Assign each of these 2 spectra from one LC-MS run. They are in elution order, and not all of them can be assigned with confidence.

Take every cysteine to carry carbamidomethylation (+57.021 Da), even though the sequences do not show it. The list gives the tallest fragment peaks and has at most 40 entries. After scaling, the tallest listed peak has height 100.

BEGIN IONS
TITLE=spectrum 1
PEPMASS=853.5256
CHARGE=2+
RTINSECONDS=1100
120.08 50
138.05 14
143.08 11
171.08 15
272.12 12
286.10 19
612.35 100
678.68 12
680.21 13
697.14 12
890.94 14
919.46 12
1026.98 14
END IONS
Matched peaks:
* 143.08 = b2
Best match: AATRLSILSLLGHVVR 0.30
Precursor neutral mass: 1705.037 Da

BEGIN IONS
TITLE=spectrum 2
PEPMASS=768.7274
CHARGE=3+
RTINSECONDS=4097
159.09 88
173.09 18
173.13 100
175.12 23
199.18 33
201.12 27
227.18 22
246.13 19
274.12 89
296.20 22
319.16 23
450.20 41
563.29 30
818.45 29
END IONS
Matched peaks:
* 319.16 = y3
* 450.20 = y4
* 563.29 = y5
* 818.45 = y8
* 201.12 = b2
* 173.13 = a2
* 199.18 = internal-IL-CO
* 227.18 = internal-IL
Best match: SINPDEAVAYGAAVQAAILMGDK 0.60
Precursor neutral mass: 2303.160 Da

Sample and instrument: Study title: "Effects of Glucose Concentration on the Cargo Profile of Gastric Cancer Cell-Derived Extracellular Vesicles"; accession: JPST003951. Taxon: Mus musculus. The sample: strain: GAN-KP gastric cancer cells; material: extracellular vesicles from conditioned medium. Digested with trypsin. Instrument used: Q Exactive.